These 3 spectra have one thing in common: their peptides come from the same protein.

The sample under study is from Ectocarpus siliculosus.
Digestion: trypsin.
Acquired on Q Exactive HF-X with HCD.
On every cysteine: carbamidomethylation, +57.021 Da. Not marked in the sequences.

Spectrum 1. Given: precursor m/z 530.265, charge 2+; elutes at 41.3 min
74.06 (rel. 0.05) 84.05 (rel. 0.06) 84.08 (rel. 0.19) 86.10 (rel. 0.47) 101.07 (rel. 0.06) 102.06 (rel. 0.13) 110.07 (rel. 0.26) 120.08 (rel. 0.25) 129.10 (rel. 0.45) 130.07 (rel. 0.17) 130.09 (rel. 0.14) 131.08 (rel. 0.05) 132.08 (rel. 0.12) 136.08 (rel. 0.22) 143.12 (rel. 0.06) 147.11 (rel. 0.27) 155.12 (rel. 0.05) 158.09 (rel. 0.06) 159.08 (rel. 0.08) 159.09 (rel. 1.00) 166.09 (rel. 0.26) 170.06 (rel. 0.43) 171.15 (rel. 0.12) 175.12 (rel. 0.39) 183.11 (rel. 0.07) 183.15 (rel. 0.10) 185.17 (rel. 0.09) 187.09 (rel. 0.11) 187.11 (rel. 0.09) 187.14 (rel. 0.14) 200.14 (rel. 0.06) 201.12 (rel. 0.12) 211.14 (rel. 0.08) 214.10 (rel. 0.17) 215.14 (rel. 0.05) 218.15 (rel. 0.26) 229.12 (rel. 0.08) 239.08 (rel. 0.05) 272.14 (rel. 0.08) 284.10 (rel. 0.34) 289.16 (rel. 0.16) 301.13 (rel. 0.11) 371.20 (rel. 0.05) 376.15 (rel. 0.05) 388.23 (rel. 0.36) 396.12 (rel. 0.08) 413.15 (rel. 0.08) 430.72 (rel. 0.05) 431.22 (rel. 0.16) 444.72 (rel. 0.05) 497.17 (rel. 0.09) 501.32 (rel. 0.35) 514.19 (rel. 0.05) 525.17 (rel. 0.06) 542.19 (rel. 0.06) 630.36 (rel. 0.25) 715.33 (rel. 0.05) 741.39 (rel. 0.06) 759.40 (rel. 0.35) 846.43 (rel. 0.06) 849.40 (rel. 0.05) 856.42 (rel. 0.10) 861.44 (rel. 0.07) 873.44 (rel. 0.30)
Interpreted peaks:
- 175.12: y1
- 289.16: y2
- 388.23: y3
- 501.32: y4
- 630.36: y5
- 759.40: y6
- 873.44: y7
- 301.13: b2
- 158.09: y1-17
- 272.14: y2-17
- 371.20: y3-17
- 741.39: y6-18
- 856.42: y7-17
- 284.10: b2-17
- 413.15: b3-17
- 542.19: b4-17
- 84.05: imm(E-18)
- 86.10: imm(L/I)
- 102.06: imm(E)
- 159.09: imm(W)
Proposed peptide: WNEEIVNR, 0.99

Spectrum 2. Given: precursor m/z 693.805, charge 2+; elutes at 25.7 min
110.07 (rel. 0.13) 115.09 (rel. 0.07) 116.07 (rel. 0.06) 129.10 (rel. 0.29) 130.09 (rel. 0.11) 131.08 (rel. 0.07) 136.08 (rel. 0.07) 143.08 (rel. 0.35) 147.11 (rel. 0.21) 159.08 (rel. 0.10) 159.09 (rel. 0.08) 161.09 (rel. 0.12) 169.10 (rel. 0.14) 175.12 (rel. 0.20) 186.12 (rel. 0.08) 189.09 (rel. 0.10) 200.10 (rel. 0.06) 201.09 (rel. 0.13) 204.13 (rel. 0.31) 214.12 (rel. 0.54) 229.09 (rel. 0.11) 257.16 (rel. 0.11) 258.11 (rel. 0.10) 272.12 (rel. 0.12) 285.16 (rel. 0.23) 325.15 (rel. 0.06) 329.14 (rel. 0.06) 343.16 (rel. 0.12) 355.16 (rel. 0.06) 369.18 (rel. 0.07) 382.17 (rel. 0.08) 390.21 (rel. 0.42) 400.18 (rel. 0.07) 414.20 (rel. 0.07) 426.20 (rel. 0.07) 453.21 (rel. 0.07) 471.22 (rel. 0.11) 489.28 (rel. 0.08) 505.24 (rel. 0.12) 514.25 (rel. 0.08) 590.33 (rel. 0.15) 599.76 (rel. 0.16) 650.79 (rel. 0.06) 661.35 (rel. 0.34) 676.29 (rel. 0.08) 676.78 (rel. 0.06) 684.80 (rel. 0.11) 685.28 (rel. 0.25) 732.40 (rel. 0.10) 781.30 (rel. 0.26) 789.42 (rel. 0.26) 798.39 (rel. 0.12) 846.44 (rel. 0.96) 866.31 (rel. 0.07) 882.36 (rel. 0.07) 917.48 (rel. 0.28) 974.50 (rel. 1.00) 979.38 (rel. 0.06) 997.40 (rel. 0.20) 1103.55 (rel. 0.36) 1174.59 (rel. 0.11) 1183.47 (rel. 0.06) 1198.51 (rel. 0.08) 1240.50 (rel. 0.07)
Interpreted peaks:
- 147.11: y1
- 204.13: y2
- 390.21: y3
- 505.24: y4
- 798.39: y7
- 1198.51: y11
- 599.76: y11^2
- 189.09: b2
- 882.36: b9
- 997.40: b10
- 1183.47: b11
- 1240.50: b12
- 129.10: y1-18
- 130.09: y1-17
- 186.12: y2-18
- 979.38: b10-18
- 161.09: a2
- 684.80: p-18^2
- 685.28: p-17^2
- 272.12: int GVD
- 110.07: imm(H)
- 159.09: imm(W)
Proposed peptide: STGDNNHGVDWGK, 0.99
Looks chimeric with: AAAAEGAGGAATVNTR [z=2] - b2 143.08, y1 175.12, b3 214.12, b4 285.16, b5 414.20, b6 471.22, y4 489.28, y7 732.40, y8 789.42, y9 846.44, y10 917.48, y11 974.50, y12 1103.55

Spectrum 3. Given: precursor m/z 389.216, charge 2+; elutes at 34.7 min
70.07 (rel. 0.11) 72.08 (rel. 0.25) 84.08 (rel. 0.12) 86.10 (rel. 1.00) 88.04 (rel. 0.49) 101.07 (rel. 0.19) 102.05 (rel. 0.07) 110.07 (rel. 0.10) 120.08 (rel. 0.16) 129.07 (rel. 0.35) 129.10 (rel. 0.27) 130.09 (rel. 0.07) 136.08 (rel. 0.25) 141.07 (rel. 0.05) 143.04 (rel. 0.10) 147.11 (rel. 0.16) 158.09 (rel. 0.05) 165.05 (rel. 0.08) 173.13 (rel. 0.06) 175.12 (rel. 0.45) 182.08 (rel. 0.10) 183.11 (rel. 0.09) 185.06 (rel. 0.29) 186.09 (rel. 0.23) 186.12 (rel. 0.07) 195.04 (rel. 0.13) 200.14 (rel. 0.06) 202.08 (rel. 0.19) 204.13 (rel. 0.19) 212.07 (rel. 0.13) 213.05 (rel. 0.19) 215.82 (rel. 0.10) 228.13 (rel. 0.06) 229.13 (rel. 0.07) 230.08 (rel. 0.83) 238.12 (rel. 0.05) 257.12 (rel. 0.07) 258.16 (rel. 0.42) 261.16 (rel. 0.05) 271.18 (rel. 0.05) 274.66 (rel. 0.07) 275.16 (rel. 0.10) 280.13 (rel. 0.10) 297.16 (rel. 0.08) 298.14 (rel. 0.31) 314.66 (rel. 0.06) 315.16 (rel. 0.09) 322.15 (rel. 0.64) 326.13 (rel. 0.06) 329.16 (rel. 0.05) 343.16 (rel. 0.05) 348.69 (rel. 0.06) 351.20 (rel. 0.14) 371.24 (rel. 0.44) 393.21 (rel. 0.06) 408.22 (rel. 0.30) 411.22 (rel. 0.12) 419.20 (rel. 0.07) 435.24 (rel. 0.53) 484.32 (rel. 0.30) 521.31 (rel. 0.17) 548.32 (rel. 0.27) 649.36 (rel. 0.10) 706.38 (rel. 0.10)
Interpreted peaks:
- 147.11: y1
- 204.13: y2
- 351.20: y3
- 408.22: y4
- 521.31: y5
- 261.16: y5^2
- 649.36: y7
- 706.38: y8
- 129.07: b2
- 186.09: b3
- 257.12: b4
- 129.10: y1-18
- 130.09: y1-17
- 186.12: y2-18
- 101.07: a2
- 158.09: a3
- 229.13: a4
- 84.08: imm(K-17)
- 86.10: imm(L/I)
- 120.08: imm(F)
Proposed peptide: AGGALGFGK, 0.99

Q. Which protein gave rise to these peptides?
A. 6,7-dimethyl-8-ribityllumazine synthase (Esi_0036_0086, D8LLC7).

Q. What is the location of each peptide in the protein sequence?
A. WNEEIVNR (83-90), STGDNNHGVDWGK (189-201), AGGALGFGK (220-228).

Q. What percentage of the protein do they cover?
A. Out of 251 residues, 30; that is 12%.